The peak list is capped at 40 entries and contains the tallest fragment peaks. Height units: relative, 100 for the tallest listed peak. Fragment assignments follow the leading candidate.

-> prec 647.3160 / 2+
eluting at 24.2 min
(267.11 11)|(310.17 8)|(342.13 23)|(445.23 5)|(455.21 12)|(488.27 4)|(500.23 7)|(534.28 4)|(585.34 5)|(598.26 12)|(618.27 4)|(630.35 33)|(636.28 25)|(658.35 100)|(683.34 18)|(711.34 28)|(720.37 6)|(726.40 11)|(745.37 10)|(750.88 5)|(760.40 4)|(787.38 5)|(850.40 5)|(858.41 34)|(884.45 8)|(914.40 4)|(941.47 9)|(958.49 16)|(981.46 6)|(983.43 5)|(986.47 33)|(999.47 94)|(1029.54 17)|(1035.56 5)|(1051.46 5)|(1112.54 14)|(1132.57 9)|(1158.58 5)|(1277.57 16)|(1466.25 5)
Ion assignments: 636.28 (y5), 658.35 (b6), 884.45 (b8 +PE), 999.47 (b9 +D), 500.23 (b9^2), 1112.54 (b10 +L), 618.27 (y5-H2O), 981.46 (b9-H2O), 630.35 (a6), 342.13 (PED internal), 455.21 (IPED internal)
Peptide call: ATRESIPEDLY [probable]
Modifications: none | Calculated monoisotopic mass: 1292.6248 Da | Precursor error: -5.7 ppm | Cleavages seen: 4 of 10 | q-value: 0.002 | Source protein: Biotin--protein ligase (HLCS, P50747) | Residues: 220-230 | Species: Homo sapiens

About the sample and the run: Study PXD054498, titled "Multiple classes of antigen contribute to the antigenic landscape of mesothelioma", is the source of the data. The origin of the sample is Homo sapiens. The sample: material: pleural effusion cells; clinical group: epithelioid malignant pleural mesothelioma; extract: HLA class I peptides (W6/32 immunoprecipitation). These are peptides measured without any protease digest. Acquired on Bruker Daltonics timsTOF series.